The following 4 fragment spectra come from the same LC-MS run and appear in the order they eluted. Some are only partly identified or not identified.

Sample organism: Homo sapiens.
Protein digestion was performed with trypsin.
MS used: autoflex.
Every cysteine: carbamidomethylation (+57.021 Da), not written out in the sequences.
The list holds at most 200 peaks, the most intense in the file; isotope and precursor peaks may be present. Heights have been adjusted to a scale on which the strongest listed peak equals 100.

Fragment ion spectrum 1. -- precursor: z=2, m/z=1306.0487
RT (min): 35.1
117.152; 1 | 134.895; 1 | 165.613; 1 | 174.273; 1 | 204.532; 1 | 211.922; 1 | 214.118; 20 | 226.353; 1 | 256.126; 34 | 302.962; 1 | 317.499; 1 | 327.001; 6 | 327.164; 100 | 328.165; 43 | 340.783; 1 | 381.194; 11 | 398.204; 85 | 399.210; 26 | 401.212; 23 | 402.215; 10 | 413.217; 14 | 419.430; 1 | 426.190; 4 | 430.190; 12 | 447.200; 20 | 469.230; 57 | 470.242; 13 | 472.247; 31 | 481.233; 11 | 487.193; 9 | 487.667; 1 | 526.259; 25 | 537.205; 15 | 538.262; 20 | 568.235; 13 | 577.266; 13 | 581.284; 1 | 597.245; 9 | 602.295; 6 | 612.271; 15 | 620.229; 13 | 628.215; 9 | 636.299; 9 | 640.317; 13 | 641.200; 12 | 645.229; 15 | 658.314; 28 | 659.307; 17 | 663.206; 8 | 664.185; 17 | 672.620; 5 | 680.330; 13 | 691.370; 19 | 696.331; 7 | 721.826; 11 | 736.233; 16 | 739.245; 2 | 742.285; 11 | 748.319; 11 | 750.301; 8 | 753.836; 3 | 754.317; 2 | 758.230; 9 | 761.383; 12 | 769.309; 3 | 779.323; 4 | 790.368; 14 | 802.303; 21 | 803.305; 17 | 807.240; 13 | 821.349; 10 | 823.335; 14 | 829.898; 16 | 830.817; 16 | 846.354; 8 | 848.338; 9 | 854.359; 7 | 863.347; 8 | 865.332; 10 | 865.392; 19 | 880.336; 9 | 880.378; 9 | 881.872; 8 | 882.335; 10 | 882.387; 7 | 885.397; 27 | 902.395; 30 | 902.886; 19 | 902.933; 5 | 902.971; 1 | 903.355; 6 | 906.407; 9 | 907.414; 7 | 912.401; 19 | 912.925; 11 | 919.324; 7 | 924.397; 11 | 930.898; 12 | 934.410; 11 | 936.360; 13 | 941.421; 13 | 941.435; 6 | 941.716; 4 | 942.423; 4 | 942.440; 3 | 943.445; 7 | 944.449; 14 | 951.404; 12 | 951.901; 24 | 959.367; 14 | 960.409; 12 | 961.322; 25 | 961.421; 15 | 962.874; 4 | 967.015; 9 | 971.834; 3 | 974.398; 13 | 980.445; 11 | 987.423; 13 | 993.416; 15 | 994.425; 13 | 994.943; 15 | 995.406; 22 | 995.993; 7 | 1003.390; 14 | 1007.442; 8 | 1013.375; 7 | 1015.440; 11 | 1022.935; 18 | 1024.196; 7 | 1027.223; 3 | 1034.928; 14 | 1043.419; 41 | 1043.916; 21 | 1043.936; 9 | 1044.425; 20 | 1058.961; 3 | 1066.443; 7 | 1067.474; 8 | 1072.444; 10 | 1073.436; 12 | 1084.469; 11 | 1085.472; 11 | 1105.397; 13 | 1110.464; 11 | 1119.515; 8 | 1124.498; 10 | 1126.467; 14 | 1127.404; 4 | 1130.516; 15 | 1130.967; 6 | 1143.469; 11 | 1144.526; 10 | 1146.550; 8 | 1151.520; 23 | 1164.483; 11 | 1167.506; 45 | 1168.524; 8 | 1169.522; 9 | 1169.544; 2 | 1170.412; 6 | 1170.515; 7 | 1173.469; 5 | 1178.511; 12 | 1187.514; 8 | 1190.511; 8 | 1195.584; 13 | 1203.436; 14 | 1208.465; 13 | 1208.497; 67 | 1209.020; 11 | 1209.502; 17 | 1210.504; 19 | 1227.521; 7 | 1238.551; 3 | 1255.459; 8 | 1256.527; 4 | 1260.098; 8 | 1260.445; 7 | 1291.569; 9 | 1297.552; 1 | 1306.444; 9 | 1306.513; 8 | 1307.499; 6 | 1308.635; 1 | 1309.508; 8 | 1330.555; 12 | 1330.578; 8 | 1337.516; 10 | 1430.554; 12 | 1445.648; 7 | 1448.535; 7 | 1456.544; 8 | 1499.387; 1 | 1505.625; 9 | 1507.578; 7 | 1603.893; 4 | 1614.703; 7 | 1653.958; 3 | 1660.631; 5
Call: (ac)-AAAAAAGPSPGSGPGDS(ph)PEGPEGEAPER - fairly confident, 85%
Monoisotopic mass: 2610.0871 Da | Bond coverage: 12 of 27
Labelled peaks:
- 327.16: b4
- 398.20: b5
- 469.23: b6
- 1167.51: y11
- 328.17: b4 isotope
- 1043.42: y21^2
- 256.13: b3
- 472.25: y4
- 902.40: y19-98^2
- 658.31: y6
- 399.21: b5 isotope
- 526.26: b7
- 401.21: y3
- 802.30: y15^2
- 1043.92: y21^2 isotope
- 214.12: int. AAA
- 1044.43: y21^2 2nd isotope
- 1022.94: y22-98^2
- 830.82: y16^2
- 1034.93: y21-17^2
- 941.42: y9
- 640.32: y6-18
- 1178.51: y25^2
- 924.40: y9-17
- 402.22: y3 isotope
- 865.33: y17-18^2
- 1144.53: b15-18
- 1505.63: y15-98
- 1660.63: y16
- 942.42: y9 isotope
- 1297.55: precursor-17^2

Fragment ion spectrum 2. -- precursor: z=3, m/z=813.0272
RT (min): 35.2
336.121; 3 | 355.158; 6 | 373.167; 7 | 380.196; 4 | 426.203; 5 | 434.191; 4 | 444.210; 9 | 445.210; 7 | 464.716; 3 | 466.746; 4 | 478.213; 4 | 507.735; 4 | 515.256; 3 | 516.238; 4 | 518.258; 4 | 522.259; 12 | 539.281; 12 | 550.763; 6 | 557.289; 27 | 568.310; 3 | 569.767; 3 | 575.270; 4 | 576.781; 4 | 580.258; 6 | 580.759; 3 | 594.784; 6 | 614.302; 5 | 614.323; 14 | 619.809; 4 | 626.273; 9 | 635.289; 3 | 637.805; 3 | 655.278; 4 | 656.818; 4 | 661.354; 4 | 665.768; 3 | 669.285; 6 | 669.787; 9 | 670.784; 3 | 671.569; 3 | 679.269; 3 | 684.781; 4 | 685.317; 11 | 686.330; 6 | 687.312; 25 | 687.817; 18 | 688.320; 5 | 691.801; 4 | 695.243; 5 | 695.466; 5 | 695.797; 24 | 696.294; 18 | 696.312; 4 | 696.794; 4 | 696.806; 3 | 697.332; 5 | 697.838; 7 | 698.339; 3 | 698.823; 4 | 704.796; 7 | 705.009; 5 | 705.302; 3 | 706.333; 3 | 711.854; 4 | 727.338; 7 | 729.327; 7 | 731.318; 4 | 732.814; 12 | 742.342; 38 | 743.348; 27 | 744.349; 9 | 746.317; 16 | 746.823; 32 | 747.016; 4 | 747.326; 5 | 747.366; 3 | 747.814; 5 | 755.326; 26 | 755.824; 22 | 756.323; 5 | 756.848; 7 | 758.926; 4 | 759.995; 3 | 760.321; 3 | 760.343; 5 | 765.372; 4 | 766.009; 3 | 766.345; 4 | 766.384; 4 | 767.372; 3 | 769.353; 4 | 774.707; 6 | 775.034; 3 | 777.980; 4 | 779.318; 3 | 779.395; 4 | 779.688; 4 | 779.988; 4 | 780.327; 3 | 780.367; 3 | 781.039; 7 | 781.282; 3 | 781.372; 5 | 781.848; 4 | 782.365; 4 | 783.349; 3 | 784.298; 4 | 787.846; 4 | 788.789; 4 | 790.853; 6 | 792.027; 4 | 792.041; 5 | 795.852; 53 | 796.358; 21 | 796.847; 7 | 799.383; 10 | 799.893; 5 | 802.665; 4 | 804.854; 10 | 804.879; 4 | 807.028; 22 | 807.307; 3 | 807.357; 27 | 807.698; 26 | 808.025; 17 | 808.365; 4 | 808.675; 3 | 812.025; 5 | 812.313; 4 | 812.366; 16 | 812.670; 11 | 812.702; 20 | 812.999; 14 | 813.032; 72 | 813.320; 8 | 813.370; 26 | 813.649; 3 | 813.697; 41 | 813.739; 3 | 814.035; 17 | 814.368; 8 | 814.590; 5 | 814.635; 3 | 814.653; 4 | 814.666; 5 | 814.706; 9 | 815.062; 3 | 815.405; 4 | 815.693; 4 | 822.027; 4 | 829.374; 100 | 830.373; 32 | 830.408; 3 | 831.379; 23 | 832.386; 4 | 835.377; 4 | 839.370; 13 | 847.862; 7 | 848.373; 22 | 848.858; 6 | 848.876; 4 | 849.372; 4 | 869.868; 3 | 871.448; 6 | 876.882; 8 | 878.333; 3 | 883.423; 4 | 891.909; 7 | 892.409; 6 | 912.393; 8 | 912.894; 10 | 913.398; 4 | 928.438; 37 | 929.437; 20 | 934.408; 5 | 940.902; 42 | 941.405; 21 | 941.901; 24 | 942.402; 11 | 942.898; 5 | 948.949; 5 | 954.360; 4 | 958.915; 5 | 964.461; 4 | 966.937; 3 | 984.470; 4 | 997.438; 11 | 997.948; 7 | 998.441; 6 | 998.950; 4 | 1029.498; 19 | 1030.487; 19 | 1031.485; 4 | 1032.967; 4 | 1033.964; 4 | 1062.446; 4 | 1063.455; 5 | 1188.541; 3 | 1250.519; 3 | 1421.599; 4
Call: AATEALGEKS(ph)PDSATVSGYDIM(ox)K - leaning, 75% or AATEALGEKSPDS(ph)ATVSGYDIM(ox)K - doubtful, 20%
Labelled peaks under the best match:
- 829.37: y7
- 813.03: precursor^3
- 795.85: b16-18^2
- 940.90: y17^2
- 742.34: y6
- 928.44: y8
- 746.82: b15-17^2
- 830.37: y7 isotope
- 557.29: b6
- 807.36: precursor-18^3 isotope
- 743.35: y6 isotope
- 813.37: precursor^3 isotope
- 755.33: b15^2
- 807.70: precursor-18^3 2nd isotope
- 695.80: b14-18^2
- 941.90: y17^2 2nd isotope
- 831.38: y7 2nd isotope
- 848.37: b17^2
- 807.03: precursor-18^3
- 755.82: b15^2 isotope
- 941.41: y17^2 isotope
- 796.36: b16-18^2 isotope
- 929.44: y8 isotope
- 1029.50: y9
- 696.29: b14-18^2 isotope
- 746.32: b15-18^2
- 614.32: b7
- 839.37: b17-18^2
- 539.28: b6-18
- 522.26: y4
- 997.44: y18^2
- 942.40: y17^2 3rd isotope
- 685.32: y5
- 804.85: b16^2
- 799.38: b17-98^2
- 912.89: y16^2 isotope
- 744.35: y6 2nd isotope
- 669.79: b13^2 isotope
- 444.21: b5
- 876.88: b18^2
- 912.39: y16^2
- 704.80: b14^2
- 373.17: b4
- 891.91: y17-98^2
- 847.86: y15^2
- 355.16: b4-18
- 892.41: y17-98^2 isotope
- 550.76: y10^2
- 669.29: b13^2
- 871.45: b9
- 1063.46: b21-18^2
- 747.33: b15-17^2 isotope
- 756.32: b15^2 2nd isotope
- 426.20: b5-18
- 913.40: y16^2 2nd isotope
- 1032.97: y19^2
- 696.79: b14-18^2 2nd isotope
- 765.37: y7-64
- 832.39: y7 3rd isotope
- 691.80: y13-17^2
- 849.37: b17^2 2nd isotope
- 848.88: b17^2 isotope
- 576.78: b12-98^2
- 706.33: b15-98^2
- 464.72: y8^2
- 705.30: b14^2 isotope
- 966.94: b20-98^2
- 780.37: precursor-98^3
- 1250.52: b12
- 515.26: y9^2

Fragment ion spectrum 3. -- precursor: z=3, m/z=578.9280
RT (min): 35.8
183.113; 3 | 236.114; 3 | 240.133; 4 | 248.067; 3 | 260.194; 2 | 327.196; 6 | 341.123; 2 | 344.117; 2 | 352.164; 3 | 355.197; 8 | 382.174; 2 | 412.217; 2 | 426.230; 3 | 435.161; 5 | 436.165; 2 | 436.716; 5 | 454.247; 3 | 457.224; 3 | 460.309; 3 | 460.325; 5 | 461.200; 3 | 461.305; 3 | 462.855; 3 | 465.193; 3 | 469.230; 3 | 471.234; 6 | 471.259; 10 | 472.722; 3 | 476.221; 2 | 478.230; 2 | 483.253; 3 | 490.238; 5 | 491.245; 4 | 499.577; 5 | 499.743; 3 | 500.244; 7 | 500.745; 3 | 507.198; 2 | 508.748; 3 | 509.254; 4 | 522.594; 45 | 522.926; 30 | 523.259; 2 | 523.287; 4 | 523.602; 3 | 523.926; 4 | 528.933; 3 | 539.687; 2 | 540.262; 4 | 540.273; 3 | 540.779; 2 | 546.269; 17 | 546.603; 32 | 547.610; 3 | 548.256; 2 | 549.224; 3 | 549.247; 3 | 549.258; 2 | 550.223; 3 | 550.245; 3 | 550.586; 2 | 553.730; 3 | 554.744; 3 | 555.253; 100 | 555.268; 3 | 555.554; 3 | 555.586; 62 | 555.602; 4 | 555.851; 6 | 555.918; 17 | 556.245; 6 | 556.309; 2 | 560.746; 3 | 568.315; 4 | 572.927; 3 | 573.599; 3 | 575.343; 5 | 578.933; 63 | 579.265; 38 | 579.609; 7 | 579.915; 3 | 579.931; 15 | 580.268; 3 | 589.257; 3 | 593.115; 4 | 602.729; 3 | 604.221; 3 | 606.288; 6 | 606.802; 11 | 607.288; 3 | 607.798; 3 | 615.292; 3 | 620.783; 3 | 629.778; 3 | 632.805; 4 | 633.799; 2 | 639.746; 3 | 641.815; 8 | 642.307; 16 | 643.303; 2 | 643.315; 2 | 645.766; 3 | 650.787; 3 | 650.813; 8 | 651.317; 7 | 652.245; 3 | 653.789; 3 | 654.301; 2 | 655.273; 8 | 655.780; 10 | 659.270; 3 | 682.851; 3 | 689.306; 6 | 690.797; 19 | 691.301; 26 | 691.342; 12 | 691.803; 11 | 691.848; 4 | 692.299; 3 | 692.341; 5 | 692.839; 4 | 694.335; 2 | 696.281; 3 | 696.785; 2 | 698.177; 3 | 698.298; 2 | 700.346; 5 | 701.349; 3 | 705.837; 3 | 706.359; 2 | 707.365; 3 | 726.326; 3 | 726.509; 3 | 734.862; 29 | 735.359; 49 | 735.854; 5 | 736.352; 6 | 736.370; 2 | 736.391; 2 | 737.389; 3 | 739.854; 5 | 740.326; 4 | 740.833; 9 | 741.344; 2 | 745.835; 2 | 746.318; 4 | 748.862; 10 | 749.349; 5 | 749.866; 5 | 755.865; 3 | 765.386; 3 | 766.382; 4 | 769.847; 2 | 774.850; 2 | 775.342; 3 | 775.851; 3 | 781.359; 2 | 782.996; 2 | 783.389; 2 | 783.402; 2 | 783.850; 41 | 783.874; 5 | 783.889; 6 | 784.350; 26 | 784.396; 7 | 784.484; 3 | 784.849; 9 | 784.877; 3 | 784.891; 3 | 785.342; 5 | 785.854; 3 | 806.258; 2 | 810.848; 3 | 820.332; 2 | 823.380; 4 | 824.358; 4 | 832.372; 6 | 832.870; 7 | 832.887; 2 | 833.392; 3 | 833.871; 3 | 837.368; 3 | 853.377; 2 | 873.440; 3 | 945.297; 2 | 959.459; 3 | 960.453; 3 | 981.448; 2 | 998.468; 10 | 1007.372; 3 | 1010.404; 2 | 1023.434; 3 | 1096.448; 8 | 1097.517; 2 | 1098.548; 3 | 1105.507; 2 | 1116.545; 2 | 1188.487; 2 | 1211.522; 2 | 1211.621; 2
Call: APSVANVGS(ph)HCDLSLK - confident, 99%
Monoisotopic mass: 1733.7808 Da | Bond coverage: 12 of 15
Labelled peaks:
- 555.25: y15^3
- 578.93: precursor^3
- 555.59: y15^3 isotope
- 735.36: y6
- 783.85: y14^2
- 579.27: precursor^3 isotope
- 546.60: precursor-98^3 isotope
- 734.86: y14-98^2
- 784.35: y14^2 isotope
- 691.30: y12^2 isotope
- 690.80: y12^2
- 546.27: precursor-98^3
- 555.92: y15^3 2nd isotope
- 691.34: y13-98^2
- 691.80: y12^2 2nd isotope
- 998.47: y9-98
- 655.78: y11^2 isotope
- 784.85: y14^2 2nd isotope
- 655.27: y11^2
- 641.82: y12-98^2
- 355.20: b4
- 1096.45: y9
- 832.87: y15^2 isotope
- 471.23: y8-98^2
- 832.37: y15^2
- 606.29: y11-98^2
- 689.31: b14-98^2
- 575.34: y5
- 436.72: y7^2
- 691.85: y13-98^2 isotope
- 740.33: y13^2
- 823.38: y15-18^2
- 765.39: b9-98
- 499.74: y9-98^2
- 460.31: y4
- 540.27: b6
- 692.30: y12^2 3rd isotope
- 589.26: b12-98^2
- 572.93: precursor-18^3
- 775.34: y14-17^2
- 426.23: b5
- 736.37: y6 isotope
- 260.19: y2
- 1097.52: y10-98
- 774.85: y14-18^2
- 783.39: y15-98^2

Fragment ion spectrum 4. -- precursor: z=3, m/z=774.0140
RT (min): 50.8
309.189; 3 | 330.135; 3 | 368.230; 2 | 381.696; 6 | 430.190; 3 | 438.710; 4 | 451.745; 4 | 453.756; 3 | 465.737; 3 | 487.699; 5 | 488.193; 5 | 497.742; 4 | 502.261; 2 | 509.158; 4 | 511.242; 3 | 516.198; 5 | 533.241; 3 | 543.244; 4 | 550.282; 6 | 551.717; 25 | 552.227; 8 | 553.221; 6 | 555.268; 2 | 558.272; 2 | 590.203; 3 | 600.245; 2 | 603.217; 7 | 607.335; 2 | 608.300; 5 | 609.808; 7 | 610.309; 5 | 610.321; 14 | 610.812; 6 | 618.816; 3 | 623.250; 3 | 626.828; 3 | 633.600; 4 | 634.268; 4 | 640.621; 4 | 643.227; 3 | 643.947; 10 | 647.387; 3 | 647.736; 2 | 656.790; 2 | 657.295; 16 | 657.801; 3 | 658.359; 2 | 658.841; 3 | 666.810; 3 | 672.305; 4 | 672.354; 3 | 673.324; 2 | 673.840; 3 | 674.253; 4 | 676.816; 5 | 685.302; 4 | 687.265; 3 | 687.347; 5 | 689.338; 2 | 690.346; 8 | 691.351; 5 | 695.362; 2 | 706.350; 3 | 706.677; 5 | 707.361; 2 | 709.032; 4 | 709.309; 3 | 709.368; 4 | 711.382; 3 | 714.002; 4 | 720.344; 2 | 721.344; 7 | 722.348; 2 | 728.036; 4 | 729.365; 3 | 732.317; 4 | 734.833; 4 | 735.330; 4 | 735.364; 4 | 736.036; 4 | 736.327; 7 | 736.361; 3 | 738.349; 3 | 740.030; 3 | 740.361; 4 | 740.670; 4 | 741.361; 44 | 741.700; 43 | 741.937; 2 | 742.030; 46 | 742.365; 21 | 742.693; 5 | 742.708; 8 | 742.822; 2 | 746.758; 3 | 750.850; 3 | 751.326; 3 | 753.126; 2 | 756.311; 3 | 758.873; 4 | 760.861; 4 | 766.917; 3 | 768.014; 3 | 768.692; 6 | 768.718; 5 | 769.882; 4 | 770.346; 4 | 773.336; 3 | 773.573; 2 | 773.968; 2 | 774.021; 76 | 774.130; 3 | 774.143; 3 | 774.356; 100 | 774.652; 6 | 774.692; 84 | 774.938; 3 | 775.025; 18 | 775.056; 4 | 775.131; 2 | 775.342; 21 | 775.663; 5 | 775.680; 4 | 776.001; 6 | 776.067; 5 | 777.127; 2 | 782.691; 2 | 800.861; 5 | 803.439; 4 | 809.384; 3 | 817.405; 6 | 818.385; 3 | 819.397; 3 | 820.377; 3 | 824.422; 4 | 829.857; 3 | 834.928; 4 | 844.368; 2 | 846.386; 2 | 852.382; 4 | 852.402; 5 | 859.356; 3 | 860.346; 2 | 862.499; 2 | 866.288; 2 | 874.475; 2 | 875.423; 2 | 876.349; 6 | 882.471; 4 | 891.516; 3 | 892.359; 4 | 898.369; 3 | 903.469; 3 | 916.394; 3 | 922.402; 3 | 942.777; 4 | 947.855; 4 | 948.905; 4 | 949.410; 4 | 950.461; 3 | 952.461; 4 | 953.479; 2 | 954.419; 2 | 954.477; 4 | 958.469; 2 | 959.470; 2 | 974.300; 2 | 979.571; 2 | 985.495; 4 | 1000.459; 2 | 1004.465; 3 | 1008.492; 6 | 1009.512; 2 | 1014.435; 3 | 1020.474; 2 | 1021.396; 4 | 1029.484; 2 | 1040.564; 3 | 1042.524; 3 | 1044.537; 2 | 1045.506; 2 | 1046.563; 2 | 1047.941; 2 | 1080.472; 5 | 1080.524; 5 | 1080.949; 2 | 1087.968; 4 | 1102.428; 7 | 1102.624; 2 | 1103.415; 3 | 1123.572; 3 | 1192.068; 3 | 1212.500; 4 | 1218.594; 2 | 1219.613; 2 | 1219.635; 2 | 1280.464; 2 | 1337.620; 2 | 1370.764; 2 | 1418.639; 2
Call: RVS(ph)RS(ph)LDGAPIGVMDQSLMK - fairly confident, 90%
Monoisotopic mass: 2319.0518 Da | Bond coverage: 9 of 19
Labelled peaks:
- 774.36: precursor^3 isotope
- 774.69: precursor^3 2nd isotope
- 774.02: precursor^3
- 742.03: precursor-98^3 2nd isotope
- 741.36: precursor-98^3
- 741.70: precursor-98^3 isotope
- 551.72: b9^2
- 742.37: precursor-98^3 3rd isotope
- 775.03: precursor^3 3rd isotope
- 721.34: y6
- 609.81: y11^2
- 1102.43: b9
- 610.81: y11^2 2nd isotope
- 1008.49: y9
- 516.20: b8^2
- 852.40: y7
- 610.31: y11^2 isotope
- 487.70: b7^2
- 734.83: b13^2
- 735.33: b13^2 isotope
- 438.71: b7-98^2
- 685.30: b12^2
- 430.19: b6^2
- 859.36: b6
- 673.84: y13^2
- 1004.47: b9-98
- 768.01: precursor-18^3
- 600.25: b10^2
- 1218.59: y11
- 656.79: b11^2
- 722.35: y6 isotope